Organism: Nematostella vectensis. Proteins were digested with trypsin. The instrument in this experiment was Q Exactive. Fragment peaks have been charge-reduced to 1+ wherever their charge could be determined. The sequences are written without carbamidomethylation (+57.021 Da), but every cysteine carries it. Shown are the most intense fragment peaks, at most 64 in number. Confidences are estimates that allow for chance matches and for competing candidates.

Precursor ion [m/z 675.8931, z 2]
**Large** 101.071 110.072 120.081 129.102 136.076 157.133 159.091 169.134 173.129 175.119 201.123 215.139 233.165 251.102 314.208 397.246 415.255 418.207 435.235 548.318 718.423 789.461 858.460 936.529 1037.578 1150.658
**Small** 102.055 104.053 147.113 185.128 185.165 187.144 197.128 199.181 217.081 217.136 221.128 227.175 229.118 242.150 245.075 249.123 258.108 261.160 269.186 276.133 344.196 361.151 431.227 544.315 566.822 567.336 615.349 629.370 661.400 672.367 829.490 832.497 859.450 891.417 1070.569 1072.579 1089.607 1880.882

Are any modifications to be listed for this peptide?
None to report.

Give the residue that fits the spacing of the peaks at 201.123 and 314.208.
With a residue mass of 113.084, leucine or isoleucine (L/I) matches the gap of 113.085.

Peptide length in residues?
The peptide is 12 residues long.

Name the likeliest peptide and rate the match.
SLLTFAGLIPYR
Conf.: 0.99
Could also be: none close

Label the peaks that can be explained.
120.081: immonium F; 136.076: immonium Y; 173.129: a2; 175.119: y1; 187.144: int(LT-CO); 197.128: int(LT-H2O); 199.181: int(LL-CO); 201.123: b2; 215.139: int(LT); 221.128: int(TF-CO); 227.175: int(LL); 242.150: int(AGL); 249.123: int(TF); 276.133: int(FAG); 314.208: b3; 397.246: b4-H2O; 415.255: b4; 418.207: y3-NH3; 435.235: y3; 544.315: b5-H2O; 548.318: y4; 615.349: b6-H2O; 661.400: y5; 672.367: b7-H2O; 718.423: y6; 789.461: y7; 936.529: y8; 1037.578: y9; 1150.658: y10

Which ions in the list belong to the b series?
b2, b3 and b4.